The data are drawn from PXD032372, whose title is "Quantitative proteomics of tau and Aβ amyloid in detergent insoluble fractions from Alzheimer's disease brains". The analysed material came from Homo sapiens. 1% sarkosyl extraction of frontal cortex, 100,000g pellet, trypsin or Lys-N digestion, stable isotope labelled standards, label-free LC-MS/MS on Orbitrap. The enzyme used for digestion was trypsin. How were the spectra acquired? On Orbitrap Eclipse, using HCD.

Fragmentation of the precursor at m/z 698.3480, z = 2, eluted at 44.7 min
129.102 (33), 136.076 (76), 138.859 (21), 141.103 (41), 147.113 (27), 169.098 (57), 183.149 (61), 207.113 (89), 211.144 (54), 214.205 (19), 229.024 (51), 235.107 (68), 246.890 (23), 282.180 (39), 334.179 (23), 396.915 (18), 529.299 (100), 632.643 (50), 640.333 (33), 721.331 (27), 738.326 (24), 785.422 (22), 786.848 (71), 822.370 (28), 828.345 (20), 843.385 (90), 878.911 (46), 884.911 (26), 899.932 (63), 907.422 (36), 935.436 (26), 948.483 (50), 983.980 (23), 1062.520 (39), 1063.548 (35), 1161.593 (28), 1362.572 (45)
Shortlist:
1. AYVNYQQPVDAK (99%)
PTMs: none
Molecular formula: C63H94N16O20
Calculated mass: 1394.6830 Da
Explained intensity: 39%
Bond coverage: 6 of 11
Precursor neutral mass: 1394.681 Da
Termini: one end was not made by the enzyme
Assigned peaks: 529.30 = y5; 207.11 = a2; 136.08 = Imm-Y; 235.11 = b2; 948.48 = y8; 1062.52 = y9; 129.10 = y1-H2O; 640.33 = y6-NH3; 1161.59 = y10; 147.11 = y1; 721.33 = b6-H2O; 334.18 = b3; 785.42 = y7